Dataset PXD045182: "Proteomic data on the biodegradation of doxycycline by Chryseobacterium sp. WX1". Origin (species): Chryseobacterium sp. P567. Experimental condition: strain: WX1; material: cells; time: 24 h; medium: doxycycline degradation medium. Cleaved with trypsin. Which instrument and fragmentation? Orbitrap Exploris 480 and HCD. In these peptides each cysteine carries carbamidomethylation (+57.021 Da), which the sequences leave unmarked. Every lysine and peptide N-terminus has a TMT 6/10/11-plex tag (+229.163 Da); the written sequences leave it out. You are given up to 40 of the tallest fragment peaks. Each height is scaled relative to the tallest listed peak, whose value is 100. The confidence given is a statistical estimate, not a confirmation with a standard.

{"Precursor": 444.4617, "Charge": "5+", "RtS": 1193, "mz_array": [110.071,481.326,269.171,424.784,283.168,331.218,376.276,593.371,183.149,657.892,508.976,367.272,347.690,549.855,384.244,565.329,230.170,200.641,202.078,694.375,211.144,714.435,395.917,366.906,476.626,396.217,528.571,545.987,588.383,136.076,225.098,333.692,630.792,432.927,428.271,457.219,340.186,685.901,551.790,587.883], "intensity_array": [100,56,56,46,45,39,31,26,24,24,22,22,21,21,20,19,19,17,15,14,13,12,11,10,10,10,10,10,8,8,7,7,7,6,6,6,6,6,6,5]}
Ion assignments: 376.276 y1 +K; 367.272 y2^2+ +K; 424.784 y3^2+ +D; 481.326 y4^2+ +I; 549.855 y5^2+ +H; 366.906 y5^3+; 593.371 y6^2+ +S; 395.917 y6^3+; 657.892 y7^2+ +E; 714.435 y8^2+ +L; 476.626 y8^3+; 508.976 y9^3+ +P; 331.218 b1 +T; 428.271 b2 +P; 565.329 b3 +H; 283.168 b3^2+; 694.375 b4 +E; 347.690 b4^2+; 396.217 b5^2+ +P; 551.790 b8-H2O^2+; 183.149 internal-PL-CO; 211.144 internal-PL; 225.098 internal-SH; 340.186 internal-EPL; 110.071 immonium H; 230.170 tag ion
Assignment: TPHEPLESHIDKK (almost certain, 99%)
Modifications: only the fixed ones
Explained intensity: 77%
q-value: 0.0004
Observed mass: 2217.272 Da
Cleavage: one end was not made by the enzyme
Residues the ladder does not order: none